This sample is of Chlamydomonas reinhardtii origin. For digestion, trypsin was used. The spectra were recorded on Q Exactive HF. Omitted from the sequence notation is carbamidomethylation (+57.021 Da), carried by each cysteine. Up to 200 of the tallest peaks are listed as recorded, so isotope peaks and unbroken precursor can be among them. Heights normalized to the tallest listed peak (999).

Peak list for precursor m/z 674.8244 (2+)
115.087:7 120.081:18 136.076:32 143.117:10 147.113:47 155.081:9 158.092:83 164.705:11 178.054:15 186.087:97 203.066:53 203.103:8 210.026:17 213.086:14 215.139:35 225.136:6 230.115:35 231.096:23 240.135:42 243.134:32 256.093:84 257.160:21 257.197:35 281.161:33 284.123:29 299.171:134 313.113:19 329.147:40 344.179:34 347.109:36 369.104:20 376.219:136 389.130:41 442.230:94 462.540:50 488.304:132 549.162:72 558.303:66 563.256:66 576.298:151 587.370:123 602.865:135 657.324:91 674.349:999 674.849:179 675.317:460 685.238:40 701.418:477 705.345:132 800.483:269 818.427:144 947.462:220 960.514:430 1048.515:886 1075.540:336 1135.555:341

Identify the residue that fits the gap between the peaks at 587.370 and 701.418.
The separation is 114.048, consistent with asparagine (N) at residue mass 114.043.

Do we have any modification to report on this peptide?
Yes, it bears deamidation on N1.

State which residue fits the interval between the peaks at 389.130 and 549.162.
Difference 160.032, in line with cysteine (C) with carbamidomethylation (residue mass 160.031).

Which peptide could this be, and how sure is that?
N[+0.9840]SADCVNVDLLK 98%

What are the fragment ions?
147.11 = y1+ | 203.07 = b2+ | 256.09 = b3-H2O+ | 329.15 = internal NVD | 389.13 = b4+ | 442.23 = internal NVDL | 488.30 = y4+ | 549.16 = b5+ | 587.37 = y5+ | 701.42 = y6+ | 800.48 = y7+ | 960.51 = y8+ | 1075.54 = y9+

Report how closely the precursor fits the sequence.
theoretical_mz=674.8243; error=+0.2 ppm.